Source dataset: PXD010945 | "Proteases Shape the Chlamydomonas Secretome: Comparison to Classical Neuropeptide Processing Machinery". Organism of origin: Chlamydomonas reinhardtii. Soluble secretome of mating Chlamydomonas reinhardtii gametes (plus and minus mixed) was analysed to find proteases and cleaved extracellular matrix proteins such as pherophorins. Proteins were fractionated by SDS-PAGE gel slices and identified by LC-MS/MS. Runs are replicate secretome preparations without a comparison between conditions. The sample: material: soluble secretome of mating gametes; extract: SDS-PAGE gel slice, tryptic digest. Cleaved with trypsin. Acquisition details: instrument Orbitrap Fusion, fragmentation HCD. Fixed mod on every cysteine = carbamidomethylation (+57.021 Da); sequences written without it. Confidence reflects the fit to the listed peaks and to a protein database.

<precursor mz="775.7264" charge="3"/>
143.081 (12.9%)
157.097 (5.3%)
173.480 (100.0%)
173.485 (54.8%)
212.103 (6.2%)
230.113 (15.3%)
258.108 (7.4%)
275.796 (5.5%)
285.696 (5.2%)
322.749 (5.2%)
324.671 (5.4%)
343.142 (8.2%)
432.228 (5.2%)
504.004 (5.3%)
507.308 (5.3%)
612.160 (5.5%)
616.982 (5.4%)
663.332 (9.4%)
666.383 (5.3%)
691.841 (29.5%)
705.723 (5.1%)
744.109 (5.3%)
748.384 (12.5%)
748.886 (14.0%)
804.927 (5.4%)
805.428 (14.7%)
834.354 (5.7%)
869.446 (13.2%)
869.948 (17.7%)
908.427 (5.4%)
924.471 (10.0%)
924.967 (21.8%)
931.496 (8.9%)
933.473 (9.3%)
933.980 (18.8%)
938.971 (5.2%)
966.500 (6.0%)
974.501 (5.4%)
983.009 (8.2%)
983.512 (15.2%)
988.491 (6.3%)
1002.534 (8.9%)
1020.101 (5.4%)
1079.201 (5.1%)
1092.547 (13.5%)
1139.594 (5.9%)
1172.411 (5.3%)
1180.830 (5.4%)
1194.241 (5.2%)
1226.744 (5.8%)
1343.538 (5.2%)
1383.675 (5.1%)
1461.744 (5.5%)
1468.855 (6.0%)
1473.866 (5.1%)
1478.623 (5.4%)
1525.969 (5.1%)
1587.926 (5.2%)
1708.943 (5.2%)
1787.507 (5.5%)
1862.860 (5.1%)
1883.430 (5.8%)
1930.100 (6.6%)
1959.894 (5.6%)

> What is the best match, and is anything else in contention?
AASMVQELIGGEHANTSQVVQR (prob. 99%)

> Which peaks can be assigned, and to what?
931.50 (y8) | 1002.53 (y9) | 1139.59 (y10) | 663.33 (y12^2) | 691.84 (y13^2) | 748.38 (y14^2) | 804.93 (y15^2) | 869.45 (y16^2) | 933.47 (y17^2) | 983.01 (y18^2) | 143.08 (b2) | 230.11 (b3) | 924.47 (y17-H2O^2) | 924.97 (y17-NH3^2) | 974.50 (y18-NH3^2) | 212.10 (b3-H2O) | 343.14 (b4-H2O) | 748.89 (y14^2 isotope) | 869.95 (y16^2 isotope) | 933.98 (y17^2 isotope) | 983.51 (y18^2 isotope)

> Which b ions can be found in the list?
b2 and b3.

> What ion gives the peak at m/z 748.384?
The identity of the m/z 748.384 peak is y14^2: the last 14 residues (IGGEHANTSQVVQR), charge 2+.

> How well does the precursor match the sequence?
Calculated m/z: 775.7254; error: +1.3 ppm.